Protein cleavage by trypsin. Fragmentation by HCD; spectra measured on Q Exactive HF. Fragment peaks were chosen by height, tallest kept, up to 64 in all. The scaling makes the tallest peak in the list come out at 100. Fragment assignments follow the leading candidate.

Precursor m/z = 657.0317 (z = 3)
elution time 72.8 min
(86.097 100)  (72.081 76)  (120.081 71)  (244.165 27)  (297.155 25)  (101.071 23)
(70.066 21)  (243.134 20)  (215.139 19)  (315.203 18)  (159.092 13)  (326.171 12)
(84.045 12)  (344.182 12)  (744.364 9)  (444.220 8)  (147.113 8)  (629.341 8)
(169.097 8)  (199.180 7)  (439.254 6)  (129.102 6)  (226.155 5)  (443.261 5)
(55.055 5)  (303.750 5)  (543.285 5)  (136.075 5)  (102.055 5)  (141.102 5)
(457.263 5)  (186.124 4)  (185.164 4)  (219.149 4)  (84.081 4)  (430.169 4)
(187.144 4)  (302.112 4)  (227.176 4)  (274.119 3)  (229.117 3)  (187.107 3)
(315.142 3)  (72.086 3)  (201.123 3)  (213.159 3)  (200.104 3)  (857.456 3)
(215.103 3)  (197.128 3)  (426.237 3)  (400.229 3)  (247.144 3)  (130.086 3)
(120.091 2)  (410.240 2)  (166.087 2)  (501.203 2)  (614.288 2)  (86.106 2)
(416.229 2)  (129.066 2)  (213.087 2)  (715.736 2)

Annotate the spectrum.
y1 at 147.11 | y2 at 244.17 | y3 at 315.20 | y4 at 443.26 | y5 at 629.34 | y6 at 744.36 | y7 at 857.46 | b2 at 243.13 | b3 at 344.18 | b4 at 457.26 | y1-H2O at 129.10 | y1-NH3 at 130.09 | y2-H2O at 226.16 | y4-NH3 at 426.24 | b3-H2O at 326.17 | b4-H2O at 439.25 | a2 at 215.14 | internal PA-CO at 141.10 | internal PA at 169.10 | internal VL-CO at 185.16 | internal LL-CO at 199.18 | internal AQ at 200.10 | internal LD-CO at 201.12 | internal VL at 213.16 | internal FV-CO at 219.15 | internal LL at 227.18 | internal LD at 229.12 | internal FV at 247.14 | internal DW-CO at 274.12 | internal PAQ at 297.16 | internal DW at 302.11 | internal WQ at 315.14 | internal LPAQ at 410.24 | internal DWQ at 430.17 | P immonium at 70.07 | V immonium at 72.08 | E-H2O immonium at 84.05 | K-NH3 immonium at 84.08 | L/I immonium at 86.10 | Q immonium at 101.07 | E immonium at 102.06 | F immonium at 120.08 | W immonium at 159.09

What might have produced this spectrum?
- LETLPAQFVLLDWQAPK, probability 99%